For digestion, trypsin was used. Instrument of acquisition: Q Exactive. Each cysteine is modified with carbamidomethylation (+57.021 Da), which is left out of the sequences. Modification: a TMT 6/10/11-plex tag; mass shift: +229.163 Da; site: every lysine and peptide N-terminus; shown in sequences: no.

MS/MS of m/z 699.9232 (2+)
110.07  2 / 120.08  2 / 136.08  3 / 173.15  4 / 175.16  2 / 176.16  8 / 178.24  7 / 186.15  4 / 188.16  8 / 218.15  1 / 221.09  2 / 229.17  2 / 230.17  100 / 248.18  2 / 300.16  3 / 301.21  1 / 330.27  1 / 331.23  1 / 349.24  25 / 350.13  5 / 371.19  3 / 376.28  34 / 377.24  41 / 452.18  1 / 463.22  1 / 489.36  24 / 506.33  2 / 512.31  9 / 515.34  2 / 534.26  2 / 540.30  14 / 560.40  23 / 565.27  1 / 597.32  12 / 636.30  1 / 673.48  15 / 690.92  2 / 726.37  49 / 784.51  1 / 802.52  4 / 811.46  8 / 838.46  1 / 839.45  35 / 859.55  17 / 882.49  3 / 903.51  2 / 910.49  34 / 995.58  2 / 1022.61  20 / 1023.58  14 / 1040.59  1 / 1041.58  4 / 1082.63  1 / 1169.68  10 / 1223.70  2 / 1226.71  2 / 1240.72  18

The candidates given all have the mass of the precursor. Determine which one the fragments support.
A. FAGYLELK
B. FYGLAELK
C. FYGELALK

C

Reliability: secure
Annotation:
230.17,tag ion
726.37,b4
377.24,b1
839.45,b5
910.49,b6
376.28,y1
349.24,a1
489.36,y2
560.40,y3
1022.61,y7
859.55,y6
673.48,y4
540.30,b2
1023.58,b7
597.32,b3
512.31,a2
811.46,a5
350.13,internal-YGE
802.52,y5
136.08,immonium Y
300.16,internal-GEL
371.19,internal-GELA
882.49,a6
690.92,precursor-18^2
221.09,internal-YG
120.08,immonium F
995.58,a7
463.22,internal-YGEL
784.51,y5-18